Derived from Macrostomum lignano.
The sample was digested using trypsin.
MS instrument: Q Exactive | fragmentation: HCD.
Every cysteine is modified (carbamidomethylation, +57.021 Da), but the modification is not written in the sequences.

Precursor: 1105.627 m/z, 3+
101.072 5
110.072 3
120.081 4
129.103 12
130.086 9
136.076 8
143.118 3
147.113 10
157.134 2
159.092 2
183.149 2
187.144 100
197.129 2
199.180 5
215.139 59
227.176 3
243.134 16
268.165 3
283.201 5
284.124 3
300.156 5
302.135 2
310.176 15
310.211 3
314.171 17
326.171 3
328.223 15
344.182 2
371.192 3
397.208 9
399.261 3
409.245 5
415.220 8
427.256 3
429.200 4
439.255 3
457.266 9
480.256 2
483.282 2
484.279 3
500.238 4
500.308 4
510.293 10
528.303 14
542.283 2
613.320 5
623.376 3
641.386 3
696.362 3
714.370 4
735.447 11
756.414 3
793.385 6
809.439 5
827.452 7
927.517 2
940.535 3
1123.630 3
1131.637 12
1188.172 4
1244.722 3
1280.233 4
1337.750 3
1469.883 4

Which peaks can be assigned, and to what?
mz,ion
187.144,a2
215.139,b2
314.171,int(IEA)
243.134,int(IE)
328.223,b3
310.176,y2
528.303,b5
129.103,y1-H2O
735.447,y12++
510.293,b5-H2O
147.113,y1
457.266,b4
130.086,y1-NH3
136.076,immonium Y
827.452,b8
300.156,int(ALD)
101.072,immonium Q
199.180,int(LI-CO)
809.439,b8-H2O
409.245,y3
1469.883,y12
500.308,a5
1280.233,y22++
1188.172,y20++
429.200,int(EALD)
439.255,b4-H2O
310.211,b3-H2O
427.256,int(LIEA)
641.386,b6
756.414,b7
1337.750,y23++
623.376,b6-H2O
371.192,int(ALDA)
940.535,b9
227.176,int(LI)
480.256,int(PPER)
197.129,b2-H2O

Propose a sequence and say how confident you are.
TLIEALDAIIPPERPTDKPLRLPLQDVYK
P(correct): 0.98
Alternatives: none

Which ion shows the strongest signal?
At m/z 187.144: a2, corresponding to the first 2 residues (TL), charge 1+, minus CO.

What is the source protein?
Elongation factor 1-alpha (A0A1I8GGZ6), residues 234 to 262 (other genes whose proteins hold it: 6).